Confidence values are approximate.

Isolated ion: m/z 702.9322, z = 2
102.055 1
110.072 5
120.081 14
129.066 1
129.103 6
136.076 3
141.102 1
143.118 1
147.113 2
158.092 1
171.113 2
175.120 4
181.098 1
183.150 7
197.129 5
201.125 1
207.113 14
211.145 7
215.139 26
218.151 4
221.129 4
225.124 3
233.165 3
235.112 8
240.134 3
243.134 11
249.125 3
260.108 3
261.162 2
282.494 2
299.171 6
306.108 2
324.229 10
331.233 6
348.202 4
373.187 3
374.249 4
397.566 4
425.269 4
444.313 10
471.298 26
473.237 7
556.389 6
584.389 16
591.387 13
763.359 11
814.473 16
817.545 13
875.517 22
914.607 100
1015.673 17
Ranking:
* EIFTPLLFILAK (very strong)
Calculated monoisotopic mass: 1403.8428 Da | Cleavages seen: 9 of 11 | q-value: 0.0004 | Residues the ladder does not order: E1-I2
Peak assignments: 147.113 = y1+, 218.151 = y2+, 331.233 = y3+, 444.313 = y4+, 591.387 = y5+, 817.545 = y7+, 914.607 = y8+, 1015.673 = y9+, 243.134 = b2+, 814.473 = b7+, 129.103 = y1-H2O+, 201.125 = y2-NH3+, 225.124 = b2-H2O+, 473.237 = b4-H2O+, 102.055 = a1+, 215.139 = a2+, 183.150 = int PL-CO, 211.145 = int PL, 221.129 = int FT-CO, 233.165 = int IF-CO, 249.125 = int FT, 261.162 = int IF, 324.229 = int PLL, 471.298 = int PLLF, 120.081 = Imm-F

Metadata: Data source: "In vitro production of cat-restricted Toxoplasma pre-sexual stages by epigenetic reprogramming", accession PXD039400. Species in the dataset: Homo sapiens and Toxoplasma gondii RH. Protease for the digest: trypsin. Instrument | Q Exactive HF.